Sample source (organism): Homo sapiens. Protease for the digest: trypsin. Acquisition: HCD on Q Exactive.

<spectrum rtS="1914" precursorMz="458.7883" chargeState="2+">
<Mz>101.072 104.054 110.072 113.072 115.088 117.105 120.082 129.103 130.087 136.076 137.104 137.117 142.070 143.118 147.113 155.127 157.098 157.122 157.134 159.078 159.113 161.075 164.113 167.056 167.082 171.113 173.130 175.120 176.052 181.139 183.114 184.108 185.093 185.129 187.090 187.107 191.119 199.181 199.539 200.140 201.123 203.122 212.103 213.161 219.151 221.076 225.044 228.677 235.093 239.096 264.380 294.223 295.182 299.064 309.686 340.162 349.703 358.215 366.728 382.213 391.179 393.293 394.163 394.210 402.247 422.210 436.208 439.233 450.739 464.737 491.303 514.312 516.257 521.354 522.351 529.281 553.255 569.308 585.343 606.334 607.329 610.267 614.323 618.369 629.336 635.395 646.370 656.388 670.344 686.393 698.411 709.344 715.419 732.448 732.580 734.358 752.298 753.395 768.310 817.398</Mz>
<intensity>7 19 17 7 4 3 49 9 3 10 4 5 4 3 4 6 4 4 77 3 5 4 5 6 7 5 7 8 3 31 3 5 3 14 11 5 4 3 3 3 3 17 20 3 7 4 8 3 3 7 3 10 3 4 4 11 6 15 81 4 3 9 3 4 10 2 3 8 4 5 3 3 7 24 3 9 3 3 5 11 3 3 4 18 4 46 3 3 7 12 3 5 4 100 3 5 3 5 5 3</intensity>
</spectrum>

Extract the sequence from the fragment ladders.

For precursor m/z 458.7883 and charge 2+: neutral mass 915.562 Da.

The y ladder begins at 19.018 (water plus a proton) and is read from the C-terminus:
y1 181.139: +162.121 = R(+6.02)
y2 294.223: +113.084 = L/I
y3 393.293: +99.070 = V
y4 521.354: +128.061 = Q
y5 635.395: +114.041 = N
y6 732.448: +97.053 = P
The last y ion falls 184.12 short of MH+, which corresponds to a gap that may be A + L/I (this step gives no order)

These steps get as far as <gap 184.12>PNQVLR[+6.0201], leaving the gaps open. I and L are not distinguished.

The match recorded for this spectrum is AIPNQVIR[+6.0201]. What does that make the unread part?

184.12 = AI (calculated 184.121)
Peptide mass: 915.560 Da (calculated).

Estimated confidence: 99%
Peaks accounted for: {"y6": 732.448, "y6 2+": 366.728, "a2": 157.134, "y5": 635.395, "y1": 181.139, "y4": 521.354, "int(PN)": 212.103, "y5-NH3": 618.369, "y6-NH3 2+": 358.215, "b2": 185.129, "int(PNQ)": 340.162, "y2": 294.223, "y3": 393.293, "int(PNQV)": 439.233, "immonium Q": 101.072, "y1-NH3": 164.113, "int(PN-CO)": 184.108, "y5-NH3 2+": 309.686, "y6-NH3": 715.419, "int(VI)": 213.161}